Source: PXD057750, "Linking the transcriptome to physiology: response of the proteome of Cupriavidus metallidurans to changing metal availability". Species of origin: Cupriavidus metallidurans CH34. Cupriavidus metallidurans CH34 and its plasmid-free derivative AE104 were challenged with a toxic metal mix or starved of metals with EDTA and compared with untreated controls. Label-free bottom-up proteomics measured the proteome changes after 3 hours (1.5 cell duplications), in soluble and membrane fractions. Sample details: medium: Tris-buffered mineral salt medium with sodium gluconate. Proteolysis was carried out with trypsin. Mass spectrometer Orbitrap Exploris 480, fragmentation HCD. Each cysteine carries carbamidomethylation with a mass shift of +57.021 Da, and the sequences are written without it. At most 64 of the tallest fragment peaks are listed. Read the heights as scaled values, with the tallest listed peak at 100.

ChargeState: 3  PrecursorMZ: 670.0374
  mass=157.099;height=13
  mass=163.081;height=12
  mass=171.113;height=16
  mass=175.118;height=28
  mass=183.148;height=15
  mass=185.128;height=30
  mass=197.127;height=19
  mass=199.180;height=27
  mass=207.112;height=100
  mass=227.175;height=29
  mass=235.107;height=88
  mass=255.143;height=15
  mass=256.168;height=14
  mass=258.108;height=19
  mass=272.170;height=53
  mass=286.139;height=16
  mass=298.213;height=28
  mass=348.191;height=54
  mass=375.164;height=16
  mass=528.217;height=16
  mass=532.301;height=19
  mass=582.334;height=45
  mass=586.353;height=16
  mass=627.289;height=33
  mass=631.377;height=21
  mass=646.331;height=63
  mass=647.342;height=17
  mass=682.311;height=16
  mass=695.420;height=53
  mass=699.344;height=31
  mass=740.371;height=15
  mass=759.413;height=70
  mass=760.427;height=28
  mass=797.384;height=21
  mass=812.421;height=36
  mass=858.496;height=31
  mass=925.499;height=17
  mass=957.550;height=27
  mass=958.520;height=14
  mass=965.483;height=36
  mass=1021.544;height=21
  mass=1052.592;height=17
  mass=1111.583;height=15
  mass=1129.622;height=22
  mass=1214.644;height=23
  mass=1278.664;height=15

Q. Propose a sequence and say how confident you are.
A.
1. AYLLAVVGAEYVLNM(+15.99)LPR: 99%

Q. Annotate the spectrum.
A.
  207.112 a2
  235.107 b2
  759.413 y6
  646.331 y5
  348.191 b3
  272.170 y2
  695.420 y6-CH4SO
  582.334 y5-CH4SO
  858.496 b9
  185.128 int(LA)
  227.175 int(LL)
  175.118 y1
  298.213 int(LLA)
  957.550 y8-CH4SO
  199.180 int(LL-CO)
  1214.644 y11-CH4SO
  1021.544 y8
  631.377 b6
  258.108 int(GAE)
  171.113 int(AV)
  255.143 y2-NH3
Apparently also in the isolation window: HFDQVIGVSVLLSVDNHK [z=3] - b4 528.217, b5 627.289, b6 740.371, b7 797.384, y7 812.421, y8 925.499